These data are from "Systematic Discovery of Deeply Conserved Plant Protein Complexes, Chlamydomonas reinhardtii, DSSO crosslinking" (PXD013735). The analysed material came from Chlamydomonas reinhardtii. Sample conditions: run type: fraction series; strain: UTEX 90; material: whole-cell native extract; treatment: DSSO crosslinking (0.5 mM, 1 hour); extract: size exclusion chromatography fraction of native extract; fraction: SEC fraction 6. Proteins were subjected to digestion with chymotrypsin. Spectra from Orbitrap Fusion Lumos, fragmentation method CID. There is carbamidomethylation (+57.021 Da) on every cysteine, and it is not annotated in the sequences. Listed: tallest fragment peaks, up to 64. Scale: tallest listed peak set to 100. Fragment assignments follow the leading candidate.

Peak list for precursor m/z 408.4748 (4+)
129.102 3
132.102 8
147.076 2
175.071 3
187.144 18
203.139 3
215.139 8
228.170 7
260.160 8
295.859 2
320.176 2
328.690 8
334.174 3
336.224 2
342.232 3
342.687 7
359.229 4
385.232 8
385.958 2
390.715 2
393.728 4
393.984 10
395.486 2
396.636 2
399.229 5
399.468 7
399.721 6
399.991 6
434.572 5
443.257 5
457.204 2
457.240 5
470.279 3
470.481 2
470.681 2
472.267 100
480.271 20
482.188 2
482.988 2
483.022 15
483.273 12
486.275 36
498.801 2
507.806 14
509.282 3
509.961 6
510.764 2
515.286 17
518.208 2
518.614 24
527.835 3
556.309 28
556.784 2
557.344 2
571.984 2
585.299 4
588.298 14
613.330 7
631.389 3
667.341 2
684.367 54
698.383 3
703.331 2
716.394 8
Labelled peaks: 132.102 [y1 +L], 203.139 [y2 +A], 295.859 [y9+++], 507.806 [y10++ +E], 557.344 [y11++ +V], 443.257 [y13+++ +DV], 486.275 [y14+++ +E], 515.286 [y15+++ +S], 175.071 [b2 +SS], 518.208 [b5 +EDV], 498.801 [y10-H2O++], 556.784 [b11-H2O++], 147.076 [a2]
Top candidate: SSEDVVEGKKAARAAL
Certainty: 99%
Chemical formula: C68H119N21O25 | Precursor mass error: +0.9 ppm | Bonds covered: 8 of 15 | Order taken from the database: D4-V5, G8-A14